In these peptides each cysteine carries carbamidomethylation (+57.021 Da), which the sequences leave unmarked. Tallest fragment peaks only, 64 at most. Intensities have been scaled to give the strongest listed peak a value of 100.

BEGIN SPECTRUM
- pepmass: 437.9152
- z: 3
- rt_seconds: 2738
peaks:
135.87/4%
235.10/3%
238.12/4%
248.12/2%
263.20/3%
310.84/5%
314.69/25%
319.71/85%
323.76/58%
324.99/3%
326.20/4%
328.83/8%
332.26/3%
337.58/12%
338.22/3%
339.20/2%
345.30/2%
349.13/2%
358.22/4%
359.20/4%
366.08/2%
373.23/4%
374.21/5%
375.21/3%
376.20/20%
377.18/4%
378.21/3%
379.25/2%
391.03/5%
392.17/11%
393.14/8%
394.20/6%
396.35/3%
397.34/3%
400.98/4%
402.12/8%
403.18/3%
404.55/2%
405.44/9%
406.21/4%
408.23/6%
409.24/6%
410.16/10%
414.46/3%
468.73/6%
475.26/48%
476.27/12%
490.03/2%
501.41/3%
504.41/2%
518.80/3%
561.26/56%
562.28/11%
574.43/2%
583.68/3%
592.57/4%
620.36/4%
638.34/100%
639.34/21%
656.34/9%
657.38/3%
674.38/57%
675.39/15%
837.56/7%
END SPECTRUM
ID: KFLDGIYVQTK (0.98)
Modifications: none
Molecular formula: C62H98N14O17
Calculated mass: 1310.7234 Da
Intensity explained: 67%
Backbone bonds with an ion: 6 of 10
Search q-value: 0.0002
Observed mass: 1310.724 Da
Interpreted peaks: 319.71 [y5++], 328.83 [b6-H2O++], 337.58 [b6++], 358.22 [y3-H2O], 359.20 [y3-NH3], 376.20 [y3], 377.18 [y3 M+1], 410.16 [b7-H2O++], 468.73 [b8++], 475.26 [y4], 476.27 [y4 M+1], 504.41 [b4], 518.80 [y9++], 561.26 [b5], 562.28 [b5 M+1], 638.34 [y5], 639.34 [y5 M+1], 656.34 [b6-H2O], 674.38 [b6], 675.39 [b6 M+1], 837.56 [b7]

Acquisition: Sample species: Trypanosoma cruzi Dm28c. enzyme=trypsin. Mass spectrometer used: LTQ Orbitrap XL ETD. Fragment m/z values are accurate only to about 0.5.